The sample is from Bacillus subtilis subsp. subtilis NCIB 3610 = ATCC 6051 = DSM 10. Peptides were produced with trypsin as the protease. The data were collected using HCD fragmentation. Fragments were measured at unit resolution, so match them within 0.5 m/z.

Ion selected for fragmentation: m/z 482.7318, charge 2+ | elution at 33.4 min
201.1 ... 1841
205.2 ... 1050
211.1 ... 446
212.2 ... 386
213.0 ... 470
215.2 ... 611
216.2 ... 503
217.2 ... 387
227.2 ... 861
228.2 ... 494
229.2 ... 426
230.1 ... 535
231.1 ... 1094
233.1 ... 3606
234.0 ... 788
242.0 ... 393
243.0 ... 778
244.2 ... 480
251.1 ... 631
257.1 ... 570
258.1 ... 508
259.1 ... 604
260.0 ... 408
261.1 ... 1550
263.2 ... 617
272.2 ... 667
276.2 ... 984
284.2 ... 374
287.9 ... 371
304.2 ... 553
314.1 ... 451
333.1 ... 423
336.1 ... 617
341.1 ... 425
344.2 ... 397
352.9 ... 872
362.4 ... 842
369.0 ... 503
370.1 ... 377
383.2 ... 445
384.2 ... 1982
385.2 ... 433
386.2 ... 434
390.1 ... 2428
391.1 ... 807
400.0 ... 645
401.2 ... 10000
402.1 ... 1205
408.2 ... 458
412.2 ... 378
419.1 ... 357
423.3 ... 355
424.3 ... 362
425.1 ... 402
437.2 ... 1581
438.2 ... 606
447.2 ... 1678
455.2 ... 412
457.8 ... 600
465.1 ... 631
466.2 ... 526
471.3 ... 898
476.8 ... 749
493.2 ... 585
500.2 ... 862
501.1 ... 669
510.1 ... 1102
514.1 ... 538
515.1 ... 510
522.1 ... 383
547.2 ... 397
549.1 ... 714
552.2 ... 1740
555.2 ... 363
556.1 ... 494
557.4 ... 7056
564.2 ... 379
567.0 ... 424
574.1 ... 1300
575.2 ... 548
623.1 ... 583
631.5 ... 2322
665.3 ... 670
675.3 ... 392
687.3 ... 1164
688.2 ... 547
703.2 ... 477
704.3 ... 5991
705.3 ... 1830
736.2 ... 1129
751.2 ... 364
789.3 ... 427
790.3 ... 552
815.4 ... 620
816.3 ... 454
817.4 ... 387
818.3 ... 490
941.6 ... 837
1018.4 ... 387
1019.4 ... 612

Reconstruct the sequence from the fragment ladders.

For precursor m/z 482.7318 and charge 2+: neutral mass 963.449 Da.

Start at 19.018 (water plus a proton) and follow the y series from the C-terminus:
y2 304.2: +285.2 = maybe E + R, or V + W; order not shown
y3 401.2: +97.0 = P
y4 500.2: +99.0 = V
y5 557.4: +57.2 = G
y6 704.3: +146.9 = F
Mass difference, last y ion to MH+: 260.2 = maybe E + M, or F + L/I, or L/I + M(+15.99), or P + Y; order not shown

b ions, from the N-terminus, starting at a proton (1.007):
b2 261.1: +260.1 = maybe E + M, or F + L/I, or L/I + M(+15.99), or P + Y; order not shown
b3 408.2: +147.1 = F
b4 465.1: +56.9 = G
b5 564.2: +99.1 = V
b7 790.3: +226.1 = maybe E + P, or L/I + L/I; order not shown
From the last b ion up to MH+ less water: 156.1 = R

Joining the ladders at b 790.3 and y 304.2: 129.0 = E

Together the steps give [260.1 Da]FGVPER, with each open stretch written as its mass.

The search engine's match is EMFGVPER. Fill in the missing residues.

EM accounts for the 260.1 gap (calc. 260.083).
The peptide's calculated mass is 963.448 Da.

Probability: 0.99
Fragment ions: a2 = 233.1 | b2-H2O = 243.0 | b2 = 261.1 | y2 = 304.2 | y6^2 = 352.9 | y3-H2O = 383.2 | y3-NH3 = 384.2 | y3-NH3+i = 385.2 | b3-H2O = 390.1 | b3-H2O+i = 391.1 | y3 = 401.2 | y3+i = 402.1 | b3 = 408.2 | b4-H2O = 447.2 | b4 = 465.1 | y4 = 500.2 | y5 = 557.4 | b5 = 564.2 | y6-NH3 = 687.3 | y6-NH3+i = 688.2 | y6 = 704.3 | y6+i = 705.3 | b7 = 790.3